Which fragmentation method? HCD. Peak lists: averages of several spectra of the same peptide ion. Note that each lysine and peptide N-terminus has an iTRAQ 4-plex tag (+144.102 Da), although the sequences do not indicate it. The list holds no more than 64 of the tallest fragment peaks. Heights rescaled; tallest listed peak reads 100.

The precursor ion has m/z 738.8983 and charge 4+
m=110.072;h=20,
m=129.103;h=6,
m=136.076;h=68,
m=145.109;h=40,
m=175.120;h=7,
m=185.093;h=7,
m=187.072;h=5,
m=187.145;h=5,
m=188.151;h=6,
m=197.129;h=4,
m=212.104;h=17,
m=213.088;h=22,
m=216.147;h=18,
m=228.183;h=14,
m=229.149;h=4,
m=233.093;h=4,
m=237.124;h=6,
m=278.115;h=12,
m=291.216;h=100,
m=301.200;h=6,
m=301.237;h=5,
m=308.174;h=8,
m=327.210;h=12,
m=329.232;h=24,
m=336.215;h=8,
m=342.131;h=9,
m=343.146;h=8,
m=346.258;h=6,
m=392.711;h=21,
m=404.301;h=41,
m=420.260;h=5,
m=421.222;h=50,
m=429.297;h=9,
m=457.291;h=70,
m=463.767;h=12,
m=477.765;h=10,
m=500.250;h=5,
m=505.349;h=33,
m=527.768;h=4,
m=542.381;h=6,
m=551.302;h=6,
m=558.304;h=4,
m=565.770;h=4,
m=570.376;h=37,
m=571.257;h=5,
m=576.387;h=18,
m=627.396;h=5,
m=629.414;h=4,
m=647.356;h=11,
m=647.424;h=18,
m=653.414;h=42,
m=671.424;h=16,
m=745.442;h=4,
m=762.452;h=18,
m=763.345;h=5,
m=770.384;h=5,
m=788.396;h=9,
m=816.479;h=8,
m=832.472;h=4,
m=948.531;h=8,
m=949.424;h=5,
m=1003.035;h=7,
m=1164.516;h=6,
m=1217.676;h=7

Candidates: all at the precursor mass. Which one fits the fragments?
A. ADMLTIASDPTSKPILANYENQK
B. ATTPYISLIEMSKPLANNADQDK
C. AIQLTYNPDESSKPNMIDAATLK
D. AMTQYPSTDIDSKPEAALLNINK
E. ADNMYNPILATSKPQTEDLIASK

Answer: C

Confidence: 99%
Assigned peaks: 291.22 y1 | 404.30 y2 | 505.35 y3 | 576.39 y4 | 647.42 y5 | 762.45 y6 | 1217.68 y10 | 745.44 y11++ | 832.47 y13++ | 1003.04 y16++ | 216.15 b1 | 329.23 b2 | 457.29 b3 | 570.38 b4 | 671.42 b5 | 948.53 b7 | 629.41 y5-H2O | 653.41 b5-H2O | 816.48 b6-H2O | 188.15 a1 | 301.24 a2 | 429.30 a3 | 542.38 a4 | 185.09 int. PD-CO | 187.07 int. DA | 212.10 int. NP | 213.09 int. PD | 278.12 int. YN | 342.13 int. PDE | 343.15 int. PNM | 571.26 int. PNMID | 788.40 int. PDESSK | 136.08 imm(Y) | 145.11 tag ion